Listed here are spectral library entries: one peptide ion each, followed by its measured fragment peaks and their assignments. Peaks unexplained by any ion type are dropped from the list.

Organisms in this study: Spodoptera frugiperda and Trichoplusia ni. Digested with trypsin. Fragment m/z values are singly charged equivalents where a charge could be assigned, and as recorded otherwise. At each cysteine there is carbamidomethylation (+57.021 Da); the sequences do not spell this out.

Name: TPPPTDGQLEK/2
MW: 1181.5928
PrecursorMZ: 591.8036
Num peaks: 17
129.102 42 y1-H2O
130.087 16 y1-NH3
147.113 24 y1
171.113 70 a2
181.097 4 b2-H2O
199.108 26 b2
258.146 9 y2-H2O
276.157 8 y2
296.161 7 b3
411.189 7 int. PPTD
574.323 13 y5
596.268 8 int. PPTDGQ
689.353 5 y6
790.398 8 y7
887.447 51 y8
984.501 100 y9
1081.556 10 y10
Certainty: 99%

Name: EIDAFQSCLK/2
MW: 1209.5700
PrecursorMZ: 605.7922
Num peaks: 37
120.081 37 imm F
129.102 10 y1-H2O
130.086 9 y1-NH3
133.043 4 imm C(cam)
147.113 15 y1
159.076 8 int. DA-CO
187.071 7 int. DA
191.118 6 int. AF-CO
198.087 2 int. QS-H2O
201.123 5 int. ID-CO
215.139 100 a2
216.098 3 int. QS
219.113 3 int. AF
225.123 33 b2-H2O
229.118 4 int. ID
242.186 2 y2-H2O
243.134 7 b2
248.070 9 int. SC
260.197 12 y2
276.134 13 int. FQ
334.139 6 int. DAF
340.150 52 b3-H2O
376.127 5 int. QSC
403.198 4 y3-NH3
411.187 14 b4-H2O
420.227 19 y3
462.196 4 int. DAFQ
489.211 2 int. QSCL
507.260 45 y4
617.307 8 y5-H2O
618.293 21 y5-NH3
635.318 22 y5
782.386 37 y6
853.422 17 y7
950.436 2 y8-H2O
951.427 3 y8-NH3
968.449 34 y8
Certainty: 99%

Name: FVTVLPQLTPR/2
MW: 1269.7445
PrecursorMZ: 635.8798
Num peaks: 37
112.087 2 imm R-NH3
120.081 61 imm F
158.093 2 y1-NH3
171.113 1 int. TP-CO
173.129 12 int. VT-CO
175.119 10 y1
183.113 5 int. VT-H2O
183.149 2 int. LP-CO
185.165 3 int. VL-CO
187.144 4 int. LT-CO
197.129 1 int. LT-H2O
199.108 1 int. TP
201.123 23 int. VT
211.145 2 int. LP
213.160 2 int. VL
215.139 5 int. LT
219.149 40 a2
226.119 8 int. PQ
242.150 2 int. QL
247.144 20 b2
272.172 8 y2
314.206 6 int. TVL
330.182 25 b3-H2O
339.203 5 int. LPQ
348.192 14 b3
419.265 2 a4
429.251 9 b4-H2O
440.251 4 int. PQLT
447.260 2 b4
486.305 4 y4
614.362 3 y5
693.402 1 y6-H2O
694.393 3 y6-NH3
711.415 100 y6
824.498 26 y7
923.569 13 y8
1024.615 41 y9
Certainty: 99%

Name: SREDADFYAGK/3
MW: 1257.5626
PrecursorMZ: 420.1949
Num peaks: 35
120.081 100 imm F
129.066 5 int. AG
129.102 54 y1-H2O
130.086 25 y1-NH3
136.076 89 imm Y
147.113 36 y1
159.077 2 int. DA-CO
186.124 15 y2-H2O
187.072 3 int. DA
187.108 5 y2-NH3
204.134 55 y2
207.113 8 int. YA-CO
227.114 17 b2-NH3
235.107 15 int. YA
244.140 6 b2
244.609 3 b4++
275.171 62 y3
283.144 9 int. FY-CO
311.138 6 int. FY
345.189 3 a3
373.183 5 b3
438.235 38 y4
470.197 3 b4-H2O
488.210 62 b4
531.251 15 a5
541.232 3 b5-H2O
559.247 26 b5
568.278 3 y5-NH3
585.303 9 y5
656.262 6 b6-H2O
674.273 77 b6
700.330 5 y6
793.346 3 a7
803.329 2 b7-H2O
821.342 9 b7
Certainty: 99%

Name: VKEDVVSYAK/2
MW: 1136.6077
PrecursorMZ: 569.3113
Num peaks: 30
129.102 100 y1-H2O
130.086 9 y1-NH3
136.076 11 imm Y
147.113 14 y1
200.139 3 y2-H2O
201.123 2 y2-NH3
211.144 2 b2-NH3
218.150 9 y2
228.171 5 b2
314.171 2 int. DVV
322.141 1 int. SYA
326.135 2 int. EDV-H2O
332.163 1 int. VSY-H2O
344.145 6 int. EDV
350.171 1 int. VSY
357.214 3 b3
373.173 1 int. KED
381.214 7 y3
421.207 1 int. VSYA
443.216 1 int. EDVV
468.246 13 y4
472.239 2 b4
567.314 7 y5
571.311 1 b5
666.383 5 y6
781.411 8 y7
892.443 4 y8-H2O
910.451 19 y8
1021.523 4 y9-NH3
1038.548 12 y9
Certainty: 99%

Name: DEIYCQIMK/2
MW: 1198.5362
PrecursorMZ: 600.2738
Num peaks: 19
129.102 52 y1-H2O
130.086 29 y1-NH3
133.043 9 imm C(cam)
136.076 69 imm Y
147.113 52 y1
217.082 91 a2
245.077 100 b2
278.153 21 y2
358.162 10 b3
391.237 13 y3
402.179 18 int. CQI
437.185 5 int. IYC
452.160 30 int. YCQ
502.271 6 y4-NH3
519.297 7 y4
565.244 17 int. IYCQ
679.327 33 y5
842.390 43 y6
955.475 11 y7
Certainty: 99%